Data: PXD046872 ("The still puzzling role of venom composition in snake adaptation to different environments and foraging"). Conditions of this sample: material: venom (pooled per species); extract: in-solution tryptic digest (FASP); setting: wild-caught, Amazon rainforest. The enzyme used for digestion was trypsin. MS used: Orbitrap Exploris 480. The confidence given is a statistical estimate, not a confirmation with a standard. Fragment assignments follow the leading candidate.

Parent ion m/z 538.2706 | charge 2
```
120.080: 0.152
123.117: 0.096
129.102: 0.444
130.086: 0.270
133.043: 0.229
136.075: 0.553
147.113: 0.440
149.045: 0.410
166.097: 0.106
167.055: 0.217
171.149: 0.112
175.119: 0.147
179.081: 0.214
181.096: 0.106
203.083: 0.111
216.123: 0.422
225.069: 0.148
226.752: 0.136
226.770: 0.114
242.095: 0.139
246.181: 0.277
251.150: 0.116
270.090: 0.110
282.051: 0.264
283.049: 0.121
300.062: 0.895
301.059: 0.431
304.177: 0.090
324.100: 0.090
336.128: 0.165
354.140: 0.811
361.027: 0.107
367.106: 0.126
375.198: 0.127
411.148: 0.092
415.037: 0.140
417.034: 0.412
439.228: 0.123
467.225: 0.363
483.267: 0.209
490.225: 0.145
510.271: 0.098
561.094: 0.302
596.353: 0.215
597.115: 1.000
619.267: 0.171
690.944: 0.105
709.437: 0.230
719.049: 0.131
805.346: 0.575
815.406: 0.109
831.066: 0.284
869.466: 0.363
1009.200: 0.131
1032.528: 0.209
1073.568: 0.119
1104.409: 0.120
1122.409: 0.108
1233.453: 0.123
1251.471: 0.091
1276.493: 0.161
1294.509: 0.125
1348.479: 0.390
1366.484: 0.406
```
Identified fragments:
* 147.113 = y1
* 483.267 = y4
* 596.353 = y5
* 709.437 = y6
* 869.466 = y7
* 367.106 = b2
* 129.102 = y1-18
* 130.086 = y1-17
* 179.081 = a1
* 133.043 = Imm-C(cam)
* 136.075 = Imm-Y
Possible peptides:
#1 [+43.0058]-YC[+57.0215]LLHQAK | fairly confident, 85%
PTMs: carbamylation on the N-terminus and carbamidomethylation on C2; Chemical formula: C47H74N14O13S; Calculated mass: 1074.5281 Da; Backbone bonds with an ion: 5 of 7; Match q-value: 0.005; From protein: BATXPDE1 (A0A1L8D6B7)